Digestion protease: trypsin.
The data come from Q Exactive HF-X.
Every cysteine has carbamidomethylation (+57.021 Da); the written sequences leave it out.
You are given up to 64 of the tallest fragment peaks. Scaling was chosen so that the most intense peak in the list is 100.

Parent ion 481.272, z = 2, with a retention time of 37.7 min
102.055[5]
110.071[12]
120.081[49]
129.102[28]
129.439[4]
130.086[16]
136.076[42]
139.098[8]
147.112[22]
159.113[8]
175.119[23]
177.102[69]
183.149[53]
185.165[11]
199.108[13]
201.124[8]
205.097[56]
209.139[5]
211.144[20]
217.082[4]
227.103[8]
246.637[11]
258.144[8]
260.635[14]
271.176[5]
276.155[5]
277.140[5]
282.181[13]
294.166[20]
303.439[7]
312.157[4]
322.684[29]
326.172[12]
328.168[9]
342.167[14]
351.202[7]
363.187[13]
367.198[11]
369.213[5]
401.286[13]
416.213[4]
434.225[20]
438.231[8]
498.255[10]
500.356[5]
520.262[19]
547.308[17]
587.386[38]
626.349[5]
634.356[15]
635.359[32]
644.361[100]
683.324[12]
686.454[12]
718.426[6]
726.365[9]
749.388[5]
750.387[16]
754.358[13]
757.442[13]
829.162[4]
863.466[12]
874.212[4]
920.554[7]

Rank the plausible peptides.
GFLPLASEK (prob. 99%)

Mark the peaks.
644.361 → y6
177.102 → a2
205.097 → b2
183.149 → internal LP-CO
120.081 → immonium F
322.684 → y6(2+)
129.102 → y1-H2O
147.112 → y1
434.225 → y4
211.144 → internal LP
547.308 → y5
130.086 → y1-NH3
282.181 → internal PLA
757.442 → y7
363.187 → y3
498.255 → internal PLASE
258.144 → y2-H2O
369.213 → internal PLAS
276.155 → y2
626.349 → y6-H2O
102.055 → immonium E
217.082 → internal SE
416.213 → y4-H2O
Another precursor seems to contribute: RHPEYAVSVLLR [z=3] - y1 175.119, b2 294.166, y3 401.286, y4 500.356, b4 520.262, y5 587.386, b5 683.324, y6 686.454, b6 754.358, y8 920.554